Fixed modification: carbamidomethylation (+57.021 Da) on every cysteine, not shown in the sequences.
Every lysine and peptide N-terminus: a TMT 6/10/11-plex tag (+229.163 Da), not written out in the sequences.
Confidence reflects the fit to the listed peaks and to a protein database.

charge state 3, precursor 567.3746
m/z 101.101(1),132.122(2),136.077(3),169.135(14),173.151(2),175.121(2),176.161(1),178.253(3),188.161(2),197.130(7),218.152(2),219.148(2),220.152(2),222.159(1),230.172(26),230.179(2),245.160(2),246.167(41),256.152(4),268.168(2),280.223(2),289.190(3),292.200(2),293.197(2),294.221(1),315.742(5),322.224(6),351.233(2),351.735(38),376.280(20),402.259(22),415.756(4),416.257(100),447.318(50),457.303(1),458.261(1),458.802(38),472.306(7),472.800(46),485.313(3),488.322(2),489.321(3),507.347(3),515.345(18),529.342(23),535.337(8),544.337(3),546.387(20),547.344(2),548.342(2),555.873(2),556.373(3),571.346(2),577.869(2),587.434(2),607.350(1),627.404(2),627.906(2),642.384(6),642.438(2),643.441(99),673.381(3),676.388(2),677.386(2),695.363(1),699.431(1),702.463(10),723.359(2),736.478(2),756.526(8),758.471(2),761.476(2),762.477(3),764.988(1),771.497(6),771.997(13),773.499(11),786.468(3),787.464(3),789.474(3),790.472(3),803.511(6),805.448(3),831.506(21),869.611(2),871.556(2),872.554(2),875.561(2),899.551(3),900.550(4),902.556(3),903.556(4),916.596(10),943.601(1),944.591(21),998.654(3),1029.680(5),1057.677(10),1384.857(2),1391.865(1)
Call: KDEIIPVAK
Probability: 99%
Mods: only the fixed ones
Calculated mass: 1699.0852 Da
Error: +9.8 ppm
Matched intensity: 64%
Bonds covered: 8 of 8
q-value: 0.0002
Protein: ABC transporter related (Dhaf_4548, B8FWQ1)
Location: 122-130
Observed mass: 1699.102 Da
Order not shown by the fragments: none
Labelled peaks: 169.135 (internal-PV-CO), 197.130 (internal-PV), 230.172 (tag ion), 268.168 (internal-PVA), 294.221 (b1++), 322.224 (y4++), 351.735 (b2++), 376.280 (y1), 416.257 (b3++), 447.318 (y2), 472.800 (b4++), 529.342 (b5++), 546.387 (y3), 548.342 (y8-H2O++), 577.869 (b6++), 587.434 (b1), 627.404 (b7++), 627.906 (b7++ isotope), 643.441 (y4), 702.463 (b2), 756.526 (y5), 803.511 (a3), 831.506 (b3), 869.611 (y6), 916.596 (a4), 944.591 (b4), 998.654 (y7), 1029.680 (a5), 1057.677 (b5)

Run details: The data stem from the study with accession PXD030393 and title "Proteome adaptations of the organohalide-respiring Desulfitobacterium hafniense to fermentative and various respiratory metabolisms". The sample was obtained from Desulfitobacterium hafniense DCB-2. Recorded for this sample: strain: DCB-2; material: cells; extract: OFF-Gel peptide fraction; fraction: 07. The sample was digested using trypsin. MS2 spectra: HCD, acquired on Orbitrap Fusion Lumos.